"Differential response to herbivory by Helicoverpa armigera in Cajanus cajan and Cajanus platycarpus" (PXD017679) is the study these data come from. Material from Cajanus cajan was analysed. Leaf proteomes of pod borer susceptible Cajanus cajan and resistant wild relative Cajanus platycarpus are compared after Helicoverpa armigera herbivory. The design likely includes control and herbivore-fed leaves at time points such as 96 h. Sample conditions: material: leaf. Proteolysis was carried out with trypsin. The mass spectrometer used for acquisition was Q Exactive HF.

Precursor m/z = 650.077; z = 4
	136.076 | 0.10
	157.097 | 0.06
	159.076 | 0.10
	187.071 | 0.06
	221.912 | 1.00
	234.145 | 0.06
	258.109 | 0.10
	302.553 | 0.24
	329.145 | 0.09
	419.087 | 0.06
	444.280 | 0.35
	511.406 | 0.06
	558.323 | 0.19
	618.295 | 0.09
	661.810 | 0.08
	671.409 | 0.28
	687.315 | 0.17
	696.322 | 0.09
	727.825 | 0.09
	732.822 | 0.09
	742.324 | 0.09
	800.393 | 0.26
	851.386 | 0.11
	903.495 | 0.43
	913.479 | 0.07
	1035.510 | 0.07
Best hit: DAAAVFHSHGLESC[Carbamidomethyl]LVTMINPLSK (very likely, 90%)
Mods: carbamidomethylation on C14
Formula: C113H181N31O35S2
Calculated monoisotopic mass: 2596.2778 Da
Intensity explained: 44%
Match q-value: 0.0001
Species: Cajanus cajan
Neutral mass: 2596.279 Da
Matched peaks:
159.076 → a2
187.071 → b2
234.145 → y2
258.109 → b3
329.145 → b4
444.280 → y4
558.323 → y5
618.295 → b12++
661.810 → b13++
671.409 → y6
732.822 → b14-H2O++
903.495 → y8